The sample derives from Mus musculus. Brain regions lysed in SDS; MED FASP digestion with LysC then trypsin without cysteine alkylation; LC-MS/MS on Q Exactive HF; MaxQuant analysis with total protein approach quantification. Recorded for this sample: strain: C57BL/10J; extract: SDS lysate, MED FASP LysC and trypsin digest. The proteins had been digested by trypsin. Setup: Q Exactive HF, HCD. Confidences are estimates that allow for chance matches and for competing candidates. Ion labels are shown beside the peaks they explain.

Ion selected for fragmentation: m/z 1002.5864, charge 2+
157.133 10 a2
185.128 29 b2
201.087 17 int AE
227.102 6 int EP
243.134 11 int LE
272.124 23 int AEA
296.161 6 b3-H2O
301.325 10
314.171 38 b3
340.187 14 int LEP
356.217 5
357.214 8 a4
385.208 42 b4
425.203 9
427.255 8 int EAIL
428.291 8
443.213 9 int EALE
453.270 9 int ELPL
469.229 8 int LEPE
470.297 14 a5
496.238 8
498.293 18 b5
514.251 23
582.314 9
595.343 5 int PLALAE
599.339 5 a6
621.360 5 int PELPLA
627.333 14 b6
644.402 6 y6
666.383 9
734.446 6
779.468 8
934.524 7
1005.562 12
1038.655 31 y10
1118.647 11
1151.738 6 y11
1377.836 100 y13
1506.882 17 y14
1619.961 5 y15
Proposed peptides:
1. LAEALEPELPLALAEAILK, good
Elemental formula: C93H158N20O28 | Precursor mass error: +1.4 ppm | Explained intensity: 79% | Cleavages seen: 8 of 18 | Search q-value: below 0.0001